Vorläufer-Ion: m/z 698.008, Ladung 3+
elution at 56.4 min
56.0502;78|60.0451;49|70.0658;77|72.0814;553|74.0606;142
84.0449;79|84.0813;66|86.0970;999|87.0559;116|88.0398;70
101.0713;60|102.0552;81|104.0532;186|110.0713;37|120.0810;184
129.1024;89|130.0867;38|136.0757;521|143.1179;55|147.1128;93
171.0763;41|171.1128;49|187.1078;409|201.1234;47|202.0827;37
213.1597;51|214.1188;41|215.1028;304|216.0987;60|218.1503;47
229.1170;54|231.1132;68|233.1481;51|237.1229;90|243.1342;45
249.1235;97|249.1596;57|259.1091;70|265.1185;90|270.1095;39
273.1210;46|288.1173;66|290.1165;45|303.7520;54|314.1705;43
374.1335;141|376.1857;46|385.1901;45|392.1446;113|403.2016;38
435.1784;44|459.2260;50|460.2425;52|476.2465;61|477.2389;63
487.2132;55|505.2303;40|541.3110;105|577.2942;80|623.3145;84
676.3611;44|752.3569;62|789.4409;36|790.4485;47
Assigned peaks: none
Call: no reliable match

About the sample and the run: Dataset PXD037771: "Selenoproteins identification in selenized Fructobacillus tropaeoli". Sample: Fructobacillus tropaeoli. Conditions of this sample: strain: CRL 2034; material: cell-free extract; medium: MRSf; time: 24 h growth; extract: size-exclusion chromatography selenium peak fraction, trypsin digest. The peptides come from proteins digested with trypsin. Acquisition details: instrument Q Exactive HF, fragmentation HCD.